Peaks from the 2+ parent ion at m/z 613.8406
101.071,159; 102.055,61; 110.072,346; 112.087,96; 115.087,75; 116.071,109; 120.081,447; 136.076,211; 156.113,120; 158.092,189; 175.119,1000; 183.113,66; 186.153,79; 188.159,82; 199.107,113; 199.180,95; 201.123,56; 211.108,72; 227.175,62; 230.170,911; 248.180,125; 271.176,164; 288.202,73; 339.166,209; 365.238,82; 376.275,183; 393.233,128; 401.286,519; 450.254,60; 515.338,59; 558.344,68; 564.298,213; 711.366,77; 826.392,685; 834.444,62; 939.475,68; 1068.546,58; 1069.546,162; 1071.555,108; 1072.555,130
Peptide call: (tmt)-YGNFDILR
Assignment confidence: 0.99
Other candidates: none close
Precursor mass error: +0.7 ppm
Explained intensity: 68%
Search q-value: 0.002
Protein: Neprilysin (MME, P08473)
Location: 104-111
Interpreted peaks:
m/z 175.119: y1
m/z 288.202: y2
m/z 401.286: y3
m/z 834.444: y7
m/z 393.233: b1
m/z 450.254: b2
m/z 564.298: b3
m/z 711.366: b4
m/z 826.392: b5
m/z 939.475: b6
m/z 158.092: y1-NH3
m/z 271.176: y2-NH3
m/z 365.238: a1
m/z 199.180: int IL-CO
m/z 227.175: int IL
m/z 112.087: Imm-R-NH3
m/z 120.081: Imm-F
m/z 136.076: Imm-Y
m/z 230.170: whole tag

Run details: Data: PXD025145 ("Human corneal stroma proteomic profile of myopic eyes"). The sample was prepared from Homo sapiens. Conditions of this sample: run type: fraction series; material: corneal stroma tissue (surgical lenticule); clinical group: myopia; tmt channels: low myopia (3 pools) and high myopia (3 pools); fraction: fraction 8. Proteolytic enzyme: trypsin. MS2 spectra: HCD, acquired on Q Exactive.